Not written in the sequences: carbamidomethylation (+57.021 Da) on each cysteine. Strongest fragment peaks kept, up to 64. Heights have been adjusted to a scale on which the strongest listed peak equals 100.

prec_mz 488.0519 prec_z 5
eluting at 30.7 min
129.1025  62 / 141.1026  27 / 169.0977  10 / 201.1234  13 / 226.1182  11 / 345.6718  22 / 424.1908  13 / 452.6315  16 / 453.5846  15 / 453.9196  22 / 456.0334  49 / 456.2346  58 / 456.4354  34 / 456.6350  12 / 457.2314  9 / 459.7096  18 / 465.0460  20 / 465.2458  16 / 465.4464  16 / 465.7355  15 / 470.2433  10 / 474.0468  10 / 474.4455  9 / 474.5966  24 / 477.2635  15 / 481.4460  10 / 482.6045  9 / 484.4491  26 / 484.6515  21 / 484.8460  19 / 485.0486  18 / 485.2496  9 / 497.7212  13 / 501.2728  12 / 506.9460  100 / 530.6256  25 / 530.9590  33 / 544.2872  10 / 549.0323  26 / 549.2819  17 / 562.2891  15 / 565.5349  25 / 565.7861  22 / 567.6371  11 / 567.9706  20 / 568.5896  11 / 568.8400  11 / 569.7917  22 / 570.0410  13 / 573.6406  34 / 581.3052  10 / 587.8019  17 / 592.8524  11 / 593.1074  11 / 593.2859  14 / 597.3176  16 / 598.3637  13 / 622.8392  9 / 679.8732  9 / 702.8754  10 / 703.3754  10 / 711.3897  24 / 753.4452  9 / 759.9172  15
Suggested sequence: DKRSCAEAPPAIPRRGARGGGDAA (prob. 0.60) or something unlisted (prob. 0.40)
Matched peaks: b2-H2O at 226.1182 | b7++ at 424.1908 | b8++ at 459.7096 | y23^5 at 465.0460 | y23^5 M+1 at 465.2458 | y23^5 M+2 at 465.4464 | y15+++ at 474.5966 | precursor-H2O^5 at 484.4491 | precursor-NH3^5 at 484.6515 | y16+++ at 506.9460 | y17+++ at 530.6256 | y17+++ M+1 at 530.9590 | y12-NH3++ at 562.2891 | y18+++ at 573.6406 | y19+++ at 597.3176 | y15-NH3++ at 702.8754 | y15-NH3++ M+1 at 703.3754 | y15++ at 711.3897 | y16++ at 759.9172

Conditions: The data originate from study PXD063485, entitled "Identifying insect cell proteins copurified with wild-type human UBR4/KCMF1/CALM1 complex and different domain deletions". Taxonomy: Trichoplusia ni. Complexes overexpressed in High Five cells, purified by HisTrap and size-exclusion chromatography; in-solution urea denaturation, DTT/IAA, digestion with trypsin, LysC or AspN (semi-specific N-terminal search); Orbitrap Exploris 480. Sample conditions: strain: High Five cells; material: purified recombinant human UBR4/KCMF1/CALM1 complex with copurified insect proteins; extract: HisTrap affinity and size-exclusion purification. Proteins were digested with Asp-N. Instrument: Orbitrap Exploris 480, HCD.